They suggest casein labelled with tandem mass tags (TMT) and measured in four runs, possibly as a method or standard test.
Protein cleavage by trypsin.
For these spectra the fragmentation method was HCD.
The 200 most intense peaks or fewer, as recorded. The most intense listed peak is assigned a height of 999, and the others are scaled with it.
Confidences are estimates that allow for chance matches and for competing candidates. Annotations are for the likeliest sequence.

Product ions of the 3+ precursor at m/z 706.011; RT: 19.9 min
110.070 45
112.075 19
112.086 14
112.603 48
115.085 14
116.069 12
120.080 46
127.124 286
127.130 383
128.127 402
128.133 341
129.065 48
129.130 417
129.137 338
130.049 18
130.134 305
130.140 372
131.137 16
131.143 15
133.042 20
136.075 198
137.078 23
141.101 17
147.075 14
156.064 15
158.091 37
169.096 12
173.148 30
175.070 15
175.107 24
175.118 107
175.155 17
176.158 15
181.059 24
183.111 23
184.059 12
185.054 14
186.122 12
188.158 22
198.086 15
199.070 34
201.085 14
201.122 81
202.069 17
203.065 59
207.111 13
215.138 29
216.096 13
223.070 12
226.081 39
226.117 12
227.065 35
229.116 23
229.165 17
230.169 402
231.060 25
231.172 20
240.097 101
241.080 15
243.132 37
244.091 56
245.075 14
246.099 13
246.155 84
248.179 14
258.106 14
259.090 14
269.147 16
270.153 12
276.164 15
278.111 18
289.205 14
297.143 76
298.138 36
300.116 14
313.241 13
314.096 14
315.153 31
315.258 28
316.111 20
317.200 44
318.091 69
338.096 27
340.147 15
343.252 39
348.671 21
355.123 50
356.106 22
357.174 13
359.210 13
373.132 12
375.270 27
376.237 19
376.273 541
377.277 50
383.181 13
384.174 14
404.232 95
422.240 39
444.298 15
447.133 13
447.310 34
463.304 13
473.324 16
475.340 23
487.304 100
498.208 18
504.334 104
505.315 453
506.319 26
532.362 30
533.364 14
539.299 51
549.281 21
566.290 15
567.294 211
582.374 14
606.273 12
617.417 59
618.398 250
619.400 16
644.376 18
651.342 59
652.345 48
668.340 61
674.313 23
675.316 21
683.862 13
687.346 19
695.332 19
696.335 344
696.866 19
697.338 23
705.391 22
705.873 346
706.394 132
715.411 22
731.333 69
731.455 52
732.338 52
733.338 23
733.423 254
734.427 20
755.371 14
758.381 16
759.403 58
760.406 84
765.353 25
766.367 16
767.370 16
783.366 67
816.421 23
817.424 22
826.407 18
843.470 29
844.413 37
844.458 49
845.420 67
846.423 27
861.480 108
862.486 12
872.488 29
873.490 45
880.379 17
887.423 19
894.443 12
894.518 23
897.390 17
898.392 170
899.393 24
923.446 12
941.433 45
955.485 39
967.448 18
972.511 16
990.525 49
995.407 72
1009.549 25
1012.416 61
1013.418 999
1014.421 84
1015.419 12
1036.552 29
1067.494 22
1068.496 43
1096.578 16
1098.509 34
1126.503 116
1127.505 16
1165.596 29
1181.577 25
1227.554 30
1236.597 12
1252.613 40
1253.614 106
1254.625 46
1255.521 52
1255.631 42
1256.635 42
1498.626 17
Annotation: y1 = 376.273, y2 = 505.315, y3 = 618.398, y4 = 733.423, y5 = 861.480, y6 = 990.525, b1 = 317.200, b2 = 404.232, b3 = 567.294, b4 = 696.335, b5 = 783.366, b6 = 898.392, b7 = 1013.418, b8 = 1126.503, b11 = 1498.626, y2-H2O = 487.304, y4-H2O = 715.411, y5-H2O = 843.470, y5-NH3 = 844.458, y5-H2O++ = 422.240, y6-H2O = 972.511, y11-H2O++ = 766.367, b3-H2O = 549.281, b5-H2O = 765.353, b6-H2O = 880.379, b7-H2O = 995.407, a1 = 289.205, a2 = 376.237, a3 = 539.299, a4 = 668.340, a5 = 755.371, a8 = 1098.509, int(SD-CO) = 175.070, int(SD-H2O) = 185.054, int(DL-CO) = 201.122, int(SD) = 203.065, int(LE-CO) = 215.138, int(QD-CO) = 216.096, int(DL) = 229.116, int(DD) = 231.060, int(EQ-H2O) = 240.097, int(LE) = 243.132, int(QD) = 244.091, int(EQ) = 258.106, int(SDD) = 318.091, int(EQD-H2O) = 355.123, int(QDL) = 357.174, int(EQD) = 373.132, int(ESDD) = 447.133, Y immonium = 136.075, tag ion = 230.169, reporter = 127.124, reporter = 127.130, reporter = 128.127, reporter = 128.133, reporter = 129.130, reporter = 129.137, reporter = 130.134, reporter = 130.140, reporter = 131.137, reporter = 131.143, Y immonium M+1 = 137.078, tag ion M+1 = 231.172, y1 M+1 = 377.277, y2 M+1 = 506.319, y3 M+1 = 619.400, b4 M+1 = 697.338, y4 M+1 = 734.427, y5 M+1 = 862.486, b6 M+1 = 899.393, b7 M+1 = 1014.421, b7 M+2 = 1015.419, b8 M+1 = 1127.505
Interpretation: (tmt)-SSYESDDLEQDLEK(tmt), probability 99%
PTMs: a TMT 6/10/11-plex tag on the N-terminus and a TMT 6/10/11-plex tag on K14
Chemical formula: C84[13C]8H144N18[15N]2O36
Matched intensity: 68%
Observed mass: 2115.011 Da
Residues whose order the peaks leave open: none
Another precursor seems to contribute: (tmt)-EAEDGIIAYDDC(cam)GVK(tmt), 3+, precursor 705.02. Ions: y2 = 475.340, y3 = 532.362, b4 = 674.313, b5 = 731.333, b6 = 844.413